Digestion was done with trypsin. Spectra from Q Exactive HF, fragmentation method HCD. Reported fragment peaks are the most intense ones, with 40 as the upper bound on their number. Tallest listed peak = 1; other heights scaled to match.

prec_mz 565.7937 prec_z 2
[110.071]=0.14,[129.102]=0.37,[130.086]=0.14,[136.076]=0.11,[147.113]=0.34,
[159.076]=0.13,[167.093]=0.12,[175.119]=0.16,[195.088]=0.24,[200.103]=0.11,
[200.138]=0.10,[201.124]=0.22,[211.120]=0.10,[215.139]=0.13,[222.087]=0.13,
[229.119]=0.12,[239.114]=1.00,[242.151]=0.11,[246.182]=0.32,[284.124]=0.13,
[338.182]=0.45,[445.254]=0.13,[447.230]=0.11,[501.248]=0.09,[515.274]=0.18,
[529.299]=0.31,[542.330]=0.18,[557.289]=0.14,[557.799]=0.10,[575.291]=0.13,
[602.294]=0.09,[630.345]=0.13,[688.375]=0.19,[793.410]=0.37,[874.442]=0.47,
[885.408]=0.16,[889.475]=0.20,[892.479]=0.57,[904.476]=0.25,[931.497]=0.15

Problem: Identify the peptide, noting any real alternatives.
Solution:
#1 THVYTPADVK, 99%

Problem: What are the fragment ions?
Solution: immonium H = 110.07; y(1)-H2O = 129.10; y(1)-NH3 = 130.09; immonium Y = 136.08; y(1) = 147.11; a(2) = 211.12; b(2) = 239.11; y(2) = 246.18; int PAD = 284.12; b(3) = 338.18; b(4) = 501.25; y(9)^2+ = 515.27; y(5) = 529.30; b(5) = 602.29; y(6) = 630.35; y(7) = 793.41; b(8) = 885.41; y(8) = 892.48

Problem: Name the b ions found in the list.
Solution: b2, b3, b4, b5 and b8.

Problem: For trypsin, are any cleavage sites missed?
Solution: Missed sites: 0.

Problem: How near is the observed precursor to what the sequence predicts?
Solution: The theoretical value, m/z 565.7957, yields a relative error of -3.5 ppm.

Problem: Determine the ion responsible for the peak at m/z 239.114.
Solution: The peak at m/z 239.114 is assigned to b(2), which represents the first 2 residues (TH), charge 1+.